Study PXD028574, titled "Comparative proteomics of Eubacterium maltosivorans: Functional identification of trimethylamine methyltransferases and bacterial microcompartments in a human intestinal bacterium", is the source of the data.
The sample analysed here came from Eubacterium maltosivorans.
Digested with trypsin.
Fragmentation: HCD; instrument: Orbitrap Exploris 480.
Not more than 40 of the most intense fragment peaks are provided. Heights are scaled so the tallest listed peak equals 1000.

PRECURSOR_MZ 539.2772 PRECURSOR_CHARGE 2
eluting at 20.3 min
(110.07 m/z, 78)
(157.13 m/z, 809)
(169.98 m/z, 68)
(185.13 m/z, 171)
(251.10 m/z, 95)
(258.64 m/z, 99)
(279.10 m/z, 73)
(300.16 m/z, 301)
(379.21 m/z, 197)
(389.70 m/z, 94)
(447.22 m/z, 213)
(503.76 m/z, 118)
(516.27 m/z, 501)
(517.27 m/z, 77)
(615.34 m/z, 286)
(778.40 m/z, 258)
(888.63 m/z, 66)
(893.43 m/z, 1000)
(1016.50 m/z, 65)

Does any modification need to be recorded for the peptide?
No, nothing to report.

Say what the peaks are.
y3 379.21
y4 516.27
y4^2+ 258.64
y5 615.34
y6 778.40
y6^2+ 389.70
y7 893.43
y7^2+ 447.22
y8^2+ 503.76
b2 185.13
b3 300.16
a2 157.13
internal-DY 279.10
H immonium 110.07

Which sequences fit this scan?
AIDYVHFGR
ID confidence: 0.99

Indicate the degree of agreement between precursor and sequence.
With a calculated m/z of 539.2774, the error comes to -0.4 ppm.

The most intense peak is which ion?
For m/z 893.43, the assignment is y7: the last 7 residues (DYVHFGR), charge 1+.